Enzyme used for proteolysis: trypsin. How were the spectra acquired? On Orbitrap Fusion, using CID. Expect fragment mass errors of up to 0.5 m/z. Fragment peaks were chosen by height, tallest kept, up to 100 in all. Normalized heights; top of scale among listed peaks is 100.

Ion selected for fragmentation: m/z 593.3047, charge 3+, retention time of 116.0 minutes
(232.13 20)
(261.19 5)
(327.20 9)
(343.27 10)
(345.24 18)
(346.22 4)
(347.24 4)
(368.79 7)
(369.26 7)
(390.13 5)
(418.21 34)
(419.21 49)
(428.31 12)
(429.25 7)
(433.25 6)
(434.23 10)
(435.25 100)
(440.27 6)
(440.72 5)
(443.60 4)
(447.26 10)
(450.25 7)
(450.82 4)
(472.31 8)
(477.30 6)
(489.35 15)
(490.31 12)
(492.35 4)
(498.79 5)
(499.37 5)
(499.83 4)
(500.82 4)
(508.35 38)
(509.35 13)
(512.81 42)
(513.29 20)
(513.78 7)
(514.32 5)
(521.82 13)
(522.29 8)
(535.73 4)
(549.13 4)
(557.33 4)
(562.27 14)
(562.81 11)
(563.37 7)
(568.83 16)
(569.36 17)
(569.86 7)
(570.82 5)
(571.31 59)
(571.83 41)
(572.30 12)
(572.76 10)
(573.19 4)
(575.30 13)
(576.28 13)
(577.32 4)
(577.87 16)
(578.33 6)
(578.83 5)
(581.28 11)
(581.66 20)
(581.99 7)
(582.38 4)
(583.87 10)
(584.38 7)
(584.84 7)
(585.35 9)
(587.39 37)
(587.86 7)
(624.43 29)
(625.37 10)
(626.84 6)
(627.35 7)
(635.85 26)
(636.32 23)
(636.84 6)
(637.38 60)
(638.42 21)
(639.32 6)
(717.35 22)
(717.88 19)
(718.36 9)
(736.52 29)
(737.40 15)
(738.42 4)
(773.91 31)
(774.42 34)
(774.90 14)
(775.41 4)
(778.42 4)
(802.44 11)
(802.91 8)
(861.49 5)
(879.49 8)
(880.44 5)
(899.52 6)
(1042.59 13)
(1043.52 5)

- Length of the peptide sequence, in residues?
  Residues: 13.

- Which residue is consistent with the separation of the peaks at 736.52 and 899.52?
  For a gap of 163.00, the match is tyrosine (Y), with residue mass 163.06.

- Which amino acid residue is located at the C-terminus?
  Arginine (R).

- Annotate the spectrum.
  232.13 y(2); 345.24 y(3); 368.79 y(6)++; 440.27 b(6)++; 450.25 y(7)++; 477.30 b(2); 500.82 y(8)++; 508.35 y(4); 509.35 y(4) isotope; 512.81 b(7)-H2O++; 521.82 b(7)++; 571.31 b(8)++; 577.87 y(10)++; 587.39 parent-H2O+++; 624.43 b(3); 625.37 b(3) isotope; 635.85 b(9)++; 637.38 y(5); 638.42 y(5) isotope; 717.35 b(10)++; 736.52 y(6); 737.40 y(6) isotope; 773.91 b(11)++; 778.42 b(5); 802.44 b(12)++; 861.49 b(6)-H2O; 879.49 b(6); 880.44 b(6) isotope; 899.52 y(7); 1042.59 b(7); 1043.52 b(7) isotope

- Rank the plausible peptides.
  (+304.21)-GDFPGTYVEYIGR
Confidence in the match: 99%
Runners-up: none found

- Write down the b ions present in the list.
  b2, b3, b5, b6, b7, b8, b9, b10, b11 and b12.

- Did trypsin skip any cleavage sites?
  No, none.